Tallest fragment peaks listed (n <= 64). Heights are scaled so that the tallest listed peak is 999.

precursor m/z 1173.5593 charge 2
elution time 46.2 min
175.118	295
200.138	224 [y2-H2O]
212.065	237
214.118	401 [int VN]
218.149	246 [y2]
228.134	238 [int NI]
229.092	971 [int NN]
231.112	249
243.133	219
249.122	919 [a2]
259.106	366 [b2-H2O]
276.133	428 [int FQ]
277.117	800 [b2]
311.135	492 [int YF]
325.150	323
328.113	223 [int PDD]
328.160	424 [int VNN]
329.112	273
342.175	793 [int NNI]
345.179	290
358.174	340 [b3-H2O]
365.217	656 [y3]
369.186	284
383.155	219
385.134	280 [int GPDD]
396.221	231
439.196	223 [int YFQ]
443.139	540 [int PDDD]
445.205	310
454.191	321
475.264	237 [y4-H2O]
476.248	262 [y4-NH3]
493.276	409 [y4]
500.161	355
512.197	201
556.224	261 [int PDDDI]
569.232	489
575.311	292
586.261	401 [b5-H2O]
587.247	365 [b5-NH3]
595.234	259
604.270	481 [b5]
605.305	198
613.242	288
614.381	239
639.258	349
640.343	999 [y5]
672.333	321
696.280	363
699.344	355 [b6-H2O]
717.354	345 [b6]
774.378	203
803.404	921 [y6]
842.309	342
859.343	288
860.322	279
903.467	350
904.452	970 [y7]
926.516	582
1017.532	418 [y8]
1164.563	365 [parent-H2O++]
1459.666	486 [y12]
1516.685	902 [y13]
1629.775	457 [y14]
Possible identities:
#1 EFVNNILGPDDDITYFQFAK [confident, 99%]
PTMs: none
Theoretical neutral mass: 2345.1216 Da
Precursor mass error: -7.5 ppm
Intensity explained: 67%
Measured neutral mass: 2345.104 Da

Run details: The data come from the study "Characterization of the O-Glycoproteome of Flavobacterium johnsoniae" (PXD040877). Taxonomy: Flavobacterium johnsoniae UW101. Experimental condition: strain: UW101; material: soluble fraction; extract: SDS-PAGE gel bands, trypsin digest. Proteolysis was carried out with trypsin. Analysis was carried out on Orbitrap Fusion Lumos.